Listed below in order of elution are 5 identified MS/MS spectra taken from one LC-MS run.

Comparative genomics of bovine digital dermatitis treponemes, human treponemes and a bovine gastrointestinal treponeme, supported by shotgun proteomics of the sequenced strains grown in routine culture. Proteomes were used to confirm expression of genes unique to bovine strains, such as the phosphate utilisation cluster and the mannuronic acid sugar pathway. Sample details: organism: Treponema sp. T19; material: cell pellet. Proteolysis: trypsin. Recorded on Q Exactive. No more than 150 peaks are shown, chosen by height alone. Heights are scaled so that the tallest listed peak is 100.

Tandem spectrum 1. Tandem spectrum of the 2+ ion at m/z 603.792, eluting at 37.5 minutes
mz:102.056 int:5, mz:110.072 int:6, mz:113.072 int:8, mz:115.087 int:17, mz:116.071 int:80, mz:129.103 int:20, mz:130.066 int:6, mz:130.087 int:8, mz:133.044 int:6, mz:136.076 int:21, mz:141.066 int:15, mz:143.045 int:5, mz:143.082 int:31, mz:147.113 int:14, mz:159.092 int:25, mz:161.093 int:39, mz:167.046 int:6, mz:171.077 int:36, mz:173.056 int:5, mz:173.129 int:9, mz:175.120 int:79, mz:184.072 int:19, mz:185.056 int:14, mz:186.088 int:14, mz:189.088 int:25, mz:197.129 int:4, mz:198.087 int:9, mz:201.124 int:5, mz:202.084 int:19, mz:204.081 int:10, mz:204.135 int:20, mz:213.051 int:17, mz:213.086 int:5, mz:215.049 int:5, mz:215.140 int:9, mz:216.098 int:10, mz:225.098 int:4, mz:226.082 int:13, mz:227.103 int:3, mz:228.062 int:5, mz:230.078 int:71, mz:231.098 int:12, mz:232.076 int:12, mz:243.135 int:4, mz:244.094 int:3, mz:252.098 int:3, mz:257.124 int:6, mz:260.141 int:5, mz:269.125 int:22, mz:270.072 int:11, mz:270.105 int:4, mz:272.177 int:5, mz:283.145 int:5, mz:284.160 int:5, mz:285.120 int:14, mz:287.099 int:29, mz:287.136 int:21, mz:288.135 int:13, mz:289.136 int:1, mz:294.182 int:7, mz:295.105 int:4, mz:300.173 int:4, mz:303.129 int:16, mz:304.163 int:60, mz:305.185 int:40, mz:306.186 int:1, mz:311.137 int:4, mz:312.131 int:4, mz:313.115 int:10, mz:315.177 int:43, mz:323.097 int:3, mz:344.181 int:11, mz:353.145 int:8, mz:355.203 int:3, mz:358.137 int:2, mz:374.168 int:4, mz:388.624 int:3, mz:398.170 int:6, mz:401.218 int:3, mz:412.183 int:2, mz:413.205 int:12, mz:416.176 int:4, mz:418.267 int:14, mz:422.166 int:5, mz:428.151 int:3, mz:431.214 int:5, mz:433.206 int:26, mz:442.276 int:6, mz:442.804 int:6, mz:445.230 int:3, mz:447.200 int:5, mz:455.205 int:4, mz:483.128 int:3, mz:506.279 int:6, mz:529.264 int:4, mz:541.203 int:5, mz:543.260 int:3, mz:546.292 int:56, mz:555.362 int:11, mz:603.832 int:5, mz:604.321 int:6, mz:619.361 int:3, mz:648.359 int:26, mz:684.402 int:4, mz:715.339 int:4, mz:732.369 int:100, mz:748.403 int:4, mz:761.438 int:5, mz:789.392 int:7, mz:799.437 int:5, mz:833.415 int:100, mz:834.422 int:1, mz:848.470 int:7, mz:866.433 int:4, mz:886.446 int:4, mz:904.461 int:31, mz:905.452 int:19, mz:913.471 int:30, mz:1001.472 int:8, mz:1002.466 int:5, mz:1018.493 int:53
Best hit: STNATWIEER, 0.99
PTMs: none
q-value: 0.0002
Measured neutral mass: 1205.569 Da
Ions assigned: E immonium (102.056) | W immonium (159.092) | a2 (161.093) | b2-H2O (171.077) | y1 (175.120) | internal-NA (186.088) | b2 (189.088) | internal-TN-H2O (198.087) | internal-IE-CO (215.140) | internal-TN (216.098) | internal-IE (243.135) | internal-TW-CO (260.141) | internal-WI-CO (272.177) | b3-H2O (285.120) | y2-NH3 (287.136) | internal-TW (288.135) | internal-TW iso1 (289.136) | internal-WI (300.173) | b3 (303.129) | y2 (304.163) | b4 (374.168) | internal-TWI (401.218) | y3-NH3 (416.176) | y3 (433.206) | y4-NH3 (529.264) | y4 (546.292) | y5-NH3 (715.339) | y5 (732.369) | y6 (833.415) | y6 iso1 (834.422) | y7-H2O (886.446) | y7 (904.461) | y8-NH3 (1001.472) | y8 (1018.493)
Probably co-isolated: NDGASITEITGK/2 at m/z 603.31, with y1 (147.113) | y2 (204.135) | b2 (230.078) | b3 (287.099) | y3 (305.185) | b4 (358.137) | y4 (418.267) | y6 (648.359) | y7 (761.438) | y8 (848.470)

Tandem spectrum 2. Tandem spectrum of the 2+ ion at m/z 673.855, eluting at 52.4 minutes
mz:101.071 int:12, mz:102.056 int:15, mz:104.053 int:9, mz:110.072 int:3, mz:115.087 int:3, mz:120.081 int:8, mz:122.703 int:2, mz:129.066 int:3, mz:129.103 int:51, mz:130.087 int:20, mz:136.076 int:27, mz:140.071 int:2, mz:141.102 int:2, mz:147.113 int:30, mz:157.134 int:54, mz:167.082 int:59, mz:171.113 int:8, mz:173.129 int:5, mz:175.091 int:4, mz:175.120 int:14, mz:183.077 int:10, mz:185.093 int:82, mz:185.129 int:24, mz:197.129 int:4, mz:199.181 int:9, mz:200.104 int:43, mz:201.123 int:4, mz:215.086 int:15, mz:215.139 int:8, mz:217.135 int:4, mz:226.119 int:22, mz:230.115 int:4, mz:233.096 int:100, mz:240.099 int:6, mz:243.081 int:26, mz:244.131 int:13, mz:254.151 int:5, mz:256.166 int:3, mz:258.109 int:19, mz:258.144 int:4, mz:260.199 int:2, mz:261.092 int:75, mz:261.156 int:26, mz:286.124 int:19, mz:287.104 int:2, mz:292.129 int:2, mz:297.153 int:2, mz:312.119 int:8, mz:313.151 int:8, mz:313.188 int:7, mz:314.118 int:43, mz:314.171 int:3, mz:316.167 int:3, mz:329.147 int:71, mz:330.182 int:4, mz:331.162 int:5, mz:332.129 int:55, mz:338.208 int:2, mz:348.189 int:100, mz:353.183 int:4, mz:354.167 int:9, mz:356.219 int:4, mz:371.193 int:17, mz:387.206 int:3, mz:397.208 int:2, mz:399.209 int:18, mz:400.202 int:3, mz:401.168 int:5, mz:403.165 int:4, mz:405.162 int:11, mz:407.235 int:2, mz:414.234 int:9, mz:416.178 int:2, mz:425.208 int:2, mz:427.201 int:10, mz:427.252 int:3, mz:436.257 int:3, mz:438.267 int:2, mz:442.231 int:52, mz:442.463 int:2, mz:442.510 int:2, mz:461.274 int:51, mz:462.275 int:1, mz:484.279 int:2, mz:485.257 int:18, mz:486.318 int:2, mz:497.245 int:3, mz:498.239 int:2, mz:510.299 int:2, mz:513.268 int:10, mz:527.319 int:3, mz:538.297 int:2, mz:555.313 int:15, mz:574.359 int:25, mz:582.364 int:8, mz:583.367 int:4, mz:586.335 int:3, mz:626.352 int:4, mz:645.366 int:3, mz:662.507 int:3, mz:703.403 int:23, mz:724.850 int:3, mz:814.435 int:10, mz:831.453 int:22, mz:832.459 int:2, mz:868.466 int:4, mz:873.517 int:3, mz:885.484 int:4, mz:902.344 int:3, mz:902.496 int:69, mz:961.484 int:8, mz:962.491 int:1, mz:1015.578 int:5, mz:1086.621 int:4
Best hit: EMAIAQEIISNK, 0.99
PTMs: none
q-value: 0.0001
Measured neutral mass: 1345.695 Da
Ions assigned: Q immonium (101.071) | a1 (102.056) | M immonium (104.053) | y1-H2O (129.103) | y1-NH3 (130.087) | y1 (147.113) | internal-AI-CO (157.134) | internal-IS-CO (173.129) | internal-AI (185.129) | internal-AQ (200.104) | internal-IS (201.123) | internal-QE-CO (230.115) | a2 (233.096) | internal-QE-H2O (240.099) | b2-H2O (243.081) | y2-NH3 (244.131) | internal-AIA (256.166) | internal-QE (258.109) | b2 (261.092) | y2 (261.156) | internal-IAQ (313.188) | b3-H2O (314.118) | internal-AQE (329.147) | y3-H2O (330.182) | y3-NH3 (331.162) | b3 (332.129) | internal-EII-H2O (338.208) | y3 (348.189) | internal-QEI-H2O (353.183) | internal-EII (356.219) | internal-QEI (371.193) | internal-MAIA (387.206) | b4-H2O (427.201) | internal-IAQE (442.231) | y4 (461.274) | y4 iso1 (462.275) | internal-QEII (484.279) | b5-H2O (498.239) | y5 (574.359) | y6 (703.403) | y7-NH3 (814.435) | y7 (831.453) | y7 iso1 (832.459) | y8 (902.496) | y9 (1015.578) | y10 (1086.621)

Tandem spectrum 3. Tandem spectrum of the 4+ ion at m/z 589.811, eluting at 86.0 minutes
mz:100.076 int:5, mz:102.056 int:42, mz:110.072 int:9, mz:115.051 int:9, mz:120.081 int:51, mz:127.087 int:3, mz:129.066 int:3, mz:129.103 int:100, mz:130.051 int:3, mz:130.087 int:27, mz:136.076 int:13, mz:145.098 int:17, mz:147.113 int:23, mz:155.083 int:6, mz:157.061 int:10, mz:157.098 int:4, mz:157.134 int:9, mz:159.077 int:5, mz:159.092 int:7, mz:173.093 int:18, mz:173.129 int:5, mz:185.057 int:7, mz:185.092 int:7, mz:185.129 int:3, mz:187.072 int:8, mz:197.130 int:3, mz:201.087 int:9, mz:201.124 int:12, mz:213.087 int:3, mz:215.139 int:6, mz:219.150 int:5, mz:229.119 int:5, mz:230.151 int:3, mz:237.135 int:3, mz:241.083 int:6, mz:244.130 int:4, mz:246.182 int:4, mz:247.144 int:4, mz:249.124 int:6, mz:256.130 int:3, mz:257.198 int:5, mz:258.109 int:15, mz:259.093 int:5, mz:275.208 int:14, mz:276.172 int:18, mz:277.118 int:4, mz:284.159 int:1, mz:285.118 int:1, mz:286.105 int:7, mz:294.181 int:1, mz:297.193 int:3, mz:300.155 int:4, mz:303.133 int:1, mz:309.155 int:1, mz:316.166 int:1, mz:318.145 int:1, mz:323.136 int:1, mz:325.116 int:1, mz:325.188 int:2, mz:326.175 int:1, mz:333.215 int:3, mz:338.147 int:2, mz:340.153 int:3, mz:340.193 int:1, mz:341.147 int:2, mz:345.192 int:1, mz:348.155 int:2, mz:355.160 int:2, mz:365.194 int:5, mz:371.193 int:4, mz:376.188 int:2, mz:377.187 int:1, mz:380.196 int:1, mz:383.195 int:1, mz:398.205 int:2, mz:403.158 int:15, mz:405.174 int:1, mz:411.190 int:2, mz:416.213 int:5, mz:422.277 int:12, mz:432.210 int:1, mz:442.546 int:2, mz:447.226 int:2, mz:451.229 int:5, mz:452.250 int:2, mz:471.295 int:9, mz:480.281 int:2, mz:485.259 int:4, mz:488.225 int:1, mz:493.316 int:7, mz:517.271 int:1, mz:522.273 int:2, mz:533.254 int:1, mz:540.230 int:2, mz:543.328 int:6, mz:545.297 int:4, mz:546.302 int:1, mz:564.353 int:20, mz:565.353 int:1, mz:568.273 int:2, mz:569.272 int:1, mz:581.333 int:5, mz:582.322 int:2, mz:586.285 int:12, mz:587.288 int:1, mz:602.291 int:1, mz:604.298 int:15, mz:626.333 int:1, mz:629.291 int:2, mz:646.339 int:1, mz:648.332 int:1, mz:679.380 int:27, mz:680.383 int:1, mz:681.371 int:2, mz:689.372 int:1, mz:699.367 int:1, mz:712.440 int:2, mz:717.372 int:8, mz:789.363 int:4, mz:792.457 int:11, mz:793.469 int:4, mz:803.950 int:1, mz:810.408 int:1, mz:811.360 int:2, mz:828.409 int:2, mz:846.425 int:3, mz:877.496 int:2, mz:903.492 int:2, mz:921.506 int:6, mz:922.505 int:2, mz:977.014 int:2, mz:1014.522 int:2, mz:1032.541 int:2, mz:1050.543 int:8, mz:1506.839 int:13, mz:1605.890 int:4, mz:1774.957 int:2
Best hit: SNTTAEFVVIRDGKEQTFSVK, 0.90
PTMs: none
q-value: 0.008
Measured neutral mass: 2355.215 Da
Ions assigned: E immonium (102.056) | F immonium (120.081) | y1-H2O (129.103) | y1-NH3 (130.087) | y1 (147.113) | b2-NH3 (185.057) | y2 (246.182) | b3-H2O (285.118) | b3-NH3 (286.105) | b3 (303.133) | y3 (333.215) | y10+++ (380.196) | y4 (480.281) | y5 (581.333) | y17++ (977.014) | y13 (1506.839) | y14 (1605.890)

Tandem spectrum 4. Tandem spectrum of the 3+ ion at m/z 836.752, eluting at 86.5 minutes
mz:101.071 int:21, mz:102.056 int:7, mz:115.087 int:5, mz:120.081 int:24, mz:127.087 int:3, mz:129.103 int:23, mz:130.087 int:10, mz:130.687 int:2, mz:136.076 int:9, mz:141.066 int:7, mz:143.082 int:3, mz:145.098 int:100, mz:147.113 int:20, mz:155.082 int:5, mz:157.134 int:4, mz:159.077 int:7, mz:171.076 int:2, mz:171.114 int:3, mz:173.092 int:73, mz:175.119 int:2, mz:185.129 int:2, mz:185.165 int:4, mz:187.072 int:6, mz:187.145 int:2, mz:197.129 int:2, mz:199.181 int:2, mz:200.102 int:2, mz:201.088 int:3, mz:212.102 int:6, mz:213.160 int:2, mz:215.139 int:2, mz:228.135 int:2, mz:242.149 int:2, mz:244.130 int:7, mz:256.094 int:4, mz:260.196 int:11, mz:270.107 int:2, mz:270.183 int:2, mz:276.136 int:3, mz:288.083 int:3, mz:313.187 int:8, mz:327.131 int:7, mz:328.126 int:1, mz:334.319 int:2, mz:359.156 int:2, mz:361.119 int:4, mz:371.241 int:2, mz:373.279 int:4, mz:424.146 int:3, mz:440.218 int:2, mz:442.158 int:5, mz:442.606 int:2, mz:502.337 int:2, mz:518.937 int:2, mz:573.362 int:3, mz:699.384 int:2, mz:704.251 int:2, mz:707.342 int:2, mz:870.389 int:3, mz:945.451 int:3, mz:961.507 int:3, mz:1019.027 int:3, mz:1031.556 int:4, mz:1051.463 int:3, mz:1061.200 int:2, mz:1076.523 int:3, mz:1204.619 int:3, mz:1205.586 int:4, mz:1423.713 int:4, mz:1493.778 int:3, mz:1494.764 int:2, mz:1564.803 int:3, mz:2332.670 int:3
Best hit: TAADDGTALQAAAFKDDLC[Carbamidomethyl]AELIK, 0.99
PTMs: carbamidomethylation on C19
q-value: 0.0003
Measured neutral mass: 2507.234 Da
Ions assigned: Q immonium (101.071) | E immonium (102.056) | internal-AA-CO (115.087) | F immonium (120.081) | y1-H2O (129.103) | y1-NH3 (130.087) | internal-GT-H2O (141.066) | internal-AA (143.082) | a2 (145.098) | y1 (147.113) | b2-H2O (155.082) | internal-AL-CO (157.134) | internal-GT (159.077) | b2 (173.092) | internal-AL (185.129) | internal-AD (187.072) | y3++ (187.145) | internal-QA (200.102) | internal-AE (201.088) | internal-LQ (242.149) | b3 (244.130) | y2 (260.196) | internal-DDG (288.083) | internal-ALQ (313.187) | b4 (359.156) | internal-C[Carbamidomethyl]AE (361.119) | y3 (373.279) | y5 (573.362) | y8 (961.507) | y9 (1076.523) | y10 (1204.619) | y13 (1493.778) | y14 (1564.803)

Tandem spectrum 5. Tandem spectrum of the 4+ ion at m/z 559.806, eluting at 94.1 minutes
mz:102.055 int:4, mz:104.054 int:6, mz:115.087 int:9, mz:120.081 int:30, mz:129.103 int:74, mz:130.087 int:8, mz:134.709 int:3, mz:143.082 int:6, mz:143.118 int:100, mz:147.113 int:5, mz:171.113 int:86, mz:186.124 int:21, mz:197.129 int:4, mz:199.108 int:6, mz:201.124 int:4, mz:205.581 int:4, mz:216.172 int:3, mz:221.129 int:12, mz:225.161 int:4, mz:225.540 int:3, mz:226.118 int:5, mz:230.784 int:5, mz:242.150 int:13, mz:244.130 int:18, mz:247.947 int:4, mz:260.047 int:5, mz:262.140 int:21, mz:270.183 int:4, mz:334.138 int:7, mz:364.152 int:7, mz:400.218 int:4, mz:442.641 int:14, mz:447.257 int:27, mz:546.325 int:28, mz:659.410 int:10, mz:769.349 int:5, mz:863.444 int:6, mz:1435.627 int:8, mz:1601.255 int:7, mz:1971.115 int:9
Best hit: VAVAATFDAMKELTEIVGKDK, 0.90
PTMs: none
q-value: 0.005
Measured neutral mass: 2235.195 Da
Ions assigned: E immonium (102.055) | M immonium (104.054) | internal-AA-CO (115.087) | F immonium (120.081) | y1-H2O (129.103) | y1-NH3 (130.087) | internal-AA (143.082) | a2 (143.118) | y1 (147.113) | b2 (171.113) | internal-GK (186.124) | internal-AVA (242.150) | y2-H2O (244.130) | y2 (262.140) | b3 (270.183) | internal-FDA (334.138) | internal-TFD (364.152) | internal-VGKD (400.218) | y4 (447.257) | y5 (546.325) | y6 (659.410)